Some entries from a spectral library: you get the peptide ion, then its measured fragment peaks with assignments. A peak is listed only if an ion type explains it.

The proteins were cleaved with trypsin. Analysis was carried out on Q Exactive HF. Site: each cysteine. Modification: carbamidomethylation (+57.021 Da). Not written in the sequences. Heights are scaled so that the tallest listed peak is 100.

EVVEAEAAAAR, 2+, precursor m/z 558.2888
m/z: 175.119, h: 13, ion: y1
m/z: 201.123, h: 96, ion: a2
m/z: 211.107, h: 12, ion: b2-H2O
m/z: 229.118, h: 93, ion: b2
m/z: 246.155, h: 5, ion: y2
m/z: 300.154, h: 2, ion: internal VEA
m/z: 310.175, h: 23, ion: b3-H2O
m/z: 317.192, h: 14, ion: y3
m/z: 328.184, h: 2, ion: b3
m/z: 388.229, h: 25, ion: y4
m/z: 439.220, h: 2, ion: b4-H2O
m/z: 459.266, h: 49, ion: y5
m/z: 588.308, h: 59, ion: y6
m/z: 659.345, h: 100, ion: y7
m/z: 770.373, h: 13, ion: y8-H2O
m/z: 788.388, h: 94, ion: y8
m/z: 887.455, h: 71, ion: y9
Certainty: 0.99

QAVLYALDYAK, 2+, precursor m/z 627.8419
m/z: 143.117, h: 7, ion: internal AV-CO
m/z: 147.112, h: 17, ion: y1
m/z: 157.132, h: 45, ion: internal AL-CO
m/z: 171.112, h: 28, ion: internal AV
m/z: 172.107, h: 8, ion: a2
m/z: 182.091, h: 19, ion: b2-H2O
m/z: 185.127, h: 76, ion: internal AL
m/z: 185.163, h: 49, ion: internal VL-CO
m/z: 200.102, h: 22, ion: b2
m/z: 201.122, h: 19, ion: y2-NH3
m/z: 213.158, h: 7, ion: internal VL
m/z: 235.105, h: 8, ion: internal YA
m/z: 281.159, h: 17, ion: b3-H2O
m/z: 282.144, h: 20, ion: b3-NH3
m/z: 284.195, h: 34, ion: internal AVL
m/z: 299.169, h: 58, ion: b3
m/z: 381.212, h: 18, ion: y3
m/z: 609.321, h: 17, ion: y5
m/z: 618.828, h: 81, ion: p-H2O 2+
m/z: 680.357, h: 100, ion: y6
m/z: 843.420, h: 91, ion: y7
m/z: 856.443, h: 7, ion: b8-H2O
m/z: 956.498, h: 57, ion: y8
m/z: 1055.566, h: 30, ion: y9
Certainty: 0.99